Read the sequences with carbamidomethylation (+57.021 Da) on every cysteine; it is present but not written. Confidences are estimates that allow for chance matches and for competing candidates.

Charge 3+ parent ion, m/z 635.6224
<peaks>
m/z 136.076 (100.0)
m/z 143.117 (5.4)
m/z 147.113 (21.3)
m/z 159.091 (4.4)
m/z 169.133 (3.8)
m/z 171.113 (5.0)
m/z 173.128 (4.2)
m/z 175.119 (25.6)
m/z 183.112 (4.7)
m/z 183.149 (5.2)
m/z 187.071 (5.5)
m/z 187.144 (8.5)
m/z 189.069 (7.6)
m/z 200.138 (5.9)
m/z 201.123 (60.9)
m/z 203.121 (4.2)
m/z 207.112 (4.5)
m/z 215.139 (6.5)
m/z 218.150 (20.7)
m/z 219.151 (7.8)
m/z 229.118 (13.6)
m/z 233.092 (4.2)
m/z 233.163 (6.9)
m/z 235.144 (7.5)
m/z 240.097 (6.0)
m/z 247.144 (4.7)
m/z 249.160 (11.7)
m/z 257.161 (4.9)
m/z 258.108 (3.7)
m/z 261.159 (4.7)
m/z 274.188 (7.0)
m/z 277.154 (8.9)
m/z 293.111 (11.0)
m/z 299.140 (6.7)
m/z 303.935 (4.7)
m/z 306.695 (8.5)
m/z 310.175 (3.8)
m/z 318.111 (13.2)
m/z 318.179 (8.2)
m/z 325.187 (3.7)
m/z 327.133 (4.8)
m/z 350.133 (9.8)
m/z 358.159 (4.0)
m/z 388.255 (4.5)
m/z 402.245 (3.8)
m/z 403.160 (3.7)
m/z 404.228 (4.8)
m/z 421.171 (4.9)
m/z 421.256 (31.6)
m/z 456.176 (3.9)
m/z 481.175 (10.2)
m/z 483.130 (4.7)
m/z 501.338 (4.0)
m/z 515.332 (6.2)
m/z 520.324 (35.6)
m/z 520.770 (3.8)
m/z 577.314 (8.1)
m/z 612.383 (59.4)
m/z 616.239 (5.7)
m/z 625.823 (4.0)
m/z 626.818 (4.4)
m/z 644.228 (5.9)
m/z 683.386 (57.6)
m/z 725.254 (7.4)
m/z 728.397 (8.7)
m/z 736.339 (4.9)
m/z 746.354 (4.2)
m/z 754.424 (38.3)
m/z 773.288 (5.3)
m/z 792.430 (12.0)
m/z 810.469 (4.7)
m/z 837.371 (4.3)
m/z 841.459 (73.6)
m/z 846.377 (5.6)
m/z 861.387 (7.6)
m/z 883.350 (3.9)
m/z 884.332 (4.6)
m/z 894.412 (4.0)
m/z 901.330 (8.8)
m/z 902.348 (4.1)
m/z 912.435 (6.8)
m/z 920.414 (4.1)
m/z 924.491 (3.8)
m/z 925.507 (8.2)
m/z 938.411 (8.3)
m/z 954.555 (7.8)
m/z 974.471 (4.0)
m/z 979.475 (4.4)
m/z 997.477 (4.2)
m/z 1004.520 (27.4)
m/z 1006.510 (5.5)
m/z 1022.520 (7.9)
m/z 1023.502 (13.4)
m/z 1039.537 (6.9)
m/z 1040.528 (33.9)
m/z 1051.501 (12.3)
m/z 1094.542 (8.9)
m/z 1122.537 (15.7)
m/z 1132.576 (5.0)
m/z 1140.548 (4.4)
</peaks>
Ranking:
1) MGEYYEQYSAYVFVR: 0.99
Modified residues: none
Formula: C89H121N19O26S
Calculated monoisotopic mass: 1903.8451 Da
Backbone bonds with an ion: 12 of 14
Source protein: Myomesin-1 (Myom1, Q62234)
Protein positions: 466-480
Species: Mus musculus
Neutral mass: 1903.845 Da
Order not shown by the fragments: M1-G2, Y5-E6
Matched peaks: {"136.076": "Y immonium", "175.119": "y1", "187.071": "int(GE)", "189.069": "b2", "219.151": "int(VF-CO)", "240.097": "int(EQ-H2O)", "247.144": "int(VF)", "257.161": "y2-NH3", "258.108": "int(EQ)", "274.188": "y2", "293.111": "int(EY)", "299.140": "int(YY-CO)", "318.111": "b3", "327.133": "int(YY)", "350.133": "int(GEY)", "403.160": "int(YEQ-H2O)", "404.228": "y3-NH3", "421.171": "int(YEQ)", "421.256": "y3", "456.176": "int(EYY)", "481.175": "b4", "520.324": "y4", "683.386": "y5", "754.424": "y6", "773.288": "b6", "841.459": "y7", "1004.520": "y8", "1132.576": "y9"}

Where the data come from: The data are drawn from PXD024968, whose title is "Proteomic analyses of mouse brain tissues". The material is from Mus musculus. Proteins were digested with trypsin. The instrument was Q Exactive HF, and the fragmentation method was HCD.